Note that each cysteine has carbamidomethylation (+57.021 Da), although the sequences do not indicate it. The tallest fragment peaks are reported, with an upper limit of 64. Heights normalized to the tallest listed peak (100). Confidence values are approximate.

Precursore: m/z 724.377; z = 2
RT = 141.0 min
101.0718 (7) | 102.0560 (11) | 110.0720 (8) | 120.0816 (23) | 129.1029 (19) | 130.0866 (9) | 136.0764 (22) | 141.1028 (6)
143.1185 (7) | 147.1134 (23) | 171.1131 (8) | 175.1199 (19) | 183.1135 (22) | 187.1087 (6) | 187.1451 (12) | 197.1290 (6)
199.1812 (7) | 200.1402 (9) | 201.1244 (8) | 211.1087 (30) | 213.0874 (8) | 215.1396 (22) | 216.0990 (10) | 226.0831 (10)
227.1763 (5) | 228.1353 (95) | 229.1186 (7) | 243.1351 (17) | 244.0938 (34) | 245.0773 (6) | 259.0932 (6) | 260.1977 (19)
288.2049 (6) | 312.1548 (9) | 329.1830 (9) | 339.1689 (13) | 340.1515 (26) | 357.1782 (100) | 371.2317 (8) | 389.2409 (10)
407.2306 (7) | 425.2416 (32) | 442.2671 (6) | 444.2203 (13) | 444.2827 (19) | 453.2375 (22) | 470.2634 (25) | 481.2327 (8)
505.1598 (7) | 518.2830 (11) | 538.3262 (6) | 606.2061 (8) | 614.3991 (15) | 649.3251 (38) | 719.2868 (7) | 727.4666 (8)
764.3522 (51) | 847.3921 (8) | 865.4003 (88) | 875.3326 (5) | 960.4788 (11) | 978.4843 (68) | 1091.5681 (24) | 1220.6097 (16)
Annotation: 147.1134 -> y1, 260.1977 -> y2, 389.2409 -> y3, 518.2830 -> y4, 649.3251 -> y5, 764.3522 -> y6, 865.4003 -> y7, 978.4843 -> y8, 1091.5681 -> y9, 1220.6097 -> y10, 228.1353 -> b2, 357.1782 -> b3, 470.2634 -> b4, 129.1029 -> y1-H2O, 130.0866 -> y1-NH3, 371.2317 -> y3-H2O, 847.3921 -> y7-H2O, 960.4788 -> y8-H2O, 481.2327 -> y8-NH3++, 211.1087 -> b2-NH3, 339.1689 -> b3-H2O, 340.1515 -> b3-NH3, 453.2375 -> b4-NH3, 200.1402 -> a2, 329.1830 -> a3, 442.2671 -> a4, 187.1451 -> internal LT-CO, 197.1290 -> internal LT-H2O, 199.1812 -> internal LL-CO, 215.1396 -> internal LT, 216.0990 -> internal NE-CO, 226.0831 -> internal NE-H2O, 227.1763 -> internal LL, 243.1351 -> internal EL, 244.0938 -> internal NE, 259.0932 -> internal EE, 505.1598 -> internal N(+0.98)MEE, 102.0560 -> immonium E
Best hit: LNELLTN(+0.98)MEELK, probability 0.99
Mods: deamidation on N7 | Chemical formula: C62H106N14O23S | Calculated mass: 1446.7276 Da | Intensity explained: 75% | Protein match: Regulator of microtubule dynamics protein 2 (RMDN2, Q96LZ7) | Residues: 79-90 | Species: Homo sapiens | Observed mass: 1446.739 Da | Order taken from the database: L1-N2

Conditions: Taxon: Homo sapiens. Conditions of this sample: method: Q Exactive, LC-MS/MS. Enzyme: trypsin. Frag. method: HCD.